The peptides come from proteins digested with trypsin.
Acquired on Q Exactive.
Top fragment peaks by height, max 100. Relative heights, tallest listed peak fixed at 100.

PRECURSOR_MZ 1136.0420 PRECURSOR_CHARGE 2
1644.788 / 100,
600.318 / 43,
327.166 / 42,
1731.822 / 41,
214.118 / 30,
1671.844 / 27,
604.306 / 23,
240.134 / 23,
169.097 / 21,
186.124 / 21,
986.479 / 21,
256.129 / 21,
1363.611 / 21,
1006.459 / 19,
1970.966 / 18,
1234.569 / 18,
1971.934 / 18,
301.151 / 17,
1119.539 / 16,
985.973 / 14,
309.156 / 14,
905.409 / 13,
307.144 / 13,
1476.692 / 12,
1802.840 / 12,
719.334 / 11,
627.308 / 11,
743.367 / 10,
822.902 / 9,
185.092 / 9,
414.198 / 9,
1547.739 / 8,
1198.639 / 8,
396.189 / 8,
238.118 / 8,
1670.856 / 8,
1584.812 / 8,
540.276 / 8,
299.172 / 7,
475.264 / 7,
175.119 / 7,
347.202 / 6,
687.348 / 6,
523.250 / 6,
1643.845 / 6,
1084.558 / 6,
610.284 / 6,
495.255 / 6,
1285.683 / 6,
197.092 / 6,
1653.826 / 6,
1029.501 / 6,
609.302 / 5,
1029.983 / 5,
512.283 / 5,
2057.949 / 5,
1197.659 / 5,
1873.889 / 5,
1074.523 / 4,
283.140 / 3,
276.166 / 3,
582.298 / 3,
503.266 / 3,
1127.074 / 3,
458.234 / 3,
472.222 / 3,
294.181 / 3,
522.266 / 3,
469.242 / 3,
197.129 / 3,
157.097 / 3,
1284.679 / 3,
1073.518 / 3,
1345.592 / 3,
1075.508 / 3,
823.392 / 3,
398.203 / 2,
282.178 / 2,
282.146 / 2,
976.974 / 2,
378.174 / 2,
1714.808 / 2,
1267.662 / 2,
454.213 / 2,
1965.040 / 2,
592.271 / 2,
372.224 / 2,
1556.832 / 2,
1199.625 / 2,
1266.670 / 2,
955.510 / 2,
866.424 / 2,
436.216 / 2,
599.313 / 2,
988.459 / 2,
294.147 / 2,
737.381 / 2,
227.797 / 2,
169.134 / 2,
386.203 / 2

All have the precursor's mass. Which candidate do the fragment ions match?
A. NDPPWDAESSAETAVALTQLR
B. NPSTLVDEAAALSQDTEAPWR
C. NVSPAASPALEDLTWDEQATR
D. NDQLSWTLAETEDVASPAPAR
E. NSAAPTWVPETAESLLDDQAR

Choice C (NVSPAASPALEDLTWDEQATR). Match counts for b and y ions: 1 for A, 1 for B, 29 for C, 2 for D and 1 for E.

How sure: 0.90
Interpreted peaks:
mz,ion
157.097,internal SP-CO
169.097,internal PA
175.119,y1
185.092,internal SP
186.124,a2
197.092,b2-NH3
214.118,b2
238.118,internal SPA-H2O
240.134,internal PAA
256.129,internal SPA
276.166,y2
282.178,internal PAL
283.140,b3-H2O
301.151,b3
327.166,internal SPAA
347.202,y3
398.203,b4
458.234,y4-NH3
469.242,b5
475.264,y4
495.255,internal PAASPA
512.283,a6
522.266,b6-H2O
523.250,b6-NH3
540.276,b6
599.313,a7
604.306,y5
609.302,b7-H2O
610.284,b7-NH3
627.308,b7
719.334,y6
822.902,y14 2+
866.424,y15 2+
905.409,y7
976.974,y18-H2O 2+
985.973,y18 2+
986.479,y18 2+ isotope
988.459,y8-H2O
1006.459,y8
1029.501,y19 2+
1119.539,y9
1234.569,y10
1345.592,y11-H2O
1363.611,y11
1476.692,y12
1547.739,y13
1644.788,y14
1714.808,y15-NH3
1731.822,y15
1802.840,y16
1873.889,y17
1970.966,y18
2057.949,y19